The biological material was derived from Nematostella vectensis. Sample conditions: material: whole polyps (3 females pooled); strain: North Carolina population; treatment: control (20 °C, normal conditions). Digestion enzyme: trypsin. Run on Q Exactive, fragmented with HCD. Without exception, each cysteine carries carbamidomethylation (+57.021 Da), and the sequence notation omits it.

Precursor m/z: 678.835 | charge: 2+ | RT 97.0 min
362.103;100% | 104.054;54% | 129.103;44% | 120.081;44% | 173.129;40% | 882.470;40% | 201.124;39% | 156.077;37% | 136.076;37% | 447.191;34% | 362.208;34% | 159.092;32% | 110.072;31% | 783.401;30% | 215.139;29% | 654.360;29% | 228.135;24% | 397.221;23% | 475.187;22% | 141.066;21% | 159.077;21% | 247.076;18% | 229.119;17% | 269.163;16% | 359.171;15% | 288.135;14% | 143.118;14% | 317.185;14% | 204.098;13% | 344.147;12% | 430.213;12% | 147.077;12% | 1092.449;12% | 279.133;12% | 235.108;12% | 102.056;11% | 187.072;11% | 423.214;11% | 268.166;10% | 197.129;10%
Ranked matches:
- MDDIVEGTVGALH (high, 99%)
Monoisotopic mass: 1355.6391 Da
Explained intensity: 48%
Termini: one end was not made by the enzyme
Order not fixed by the main ion series: M1-D2, G7-V9, G10-A11
Peak assignments:
mz,ion
156.077,y1
269.163,y2
397.221,y4
654.360,y7
783.401,y8
882.470,y9
247.076,b2
362.103,b3
475.187,b4
447.191,a4
228.135,int VGA
344.147,int DDI
102.056,immonium E
104.054,immonium M
110.072,immonium H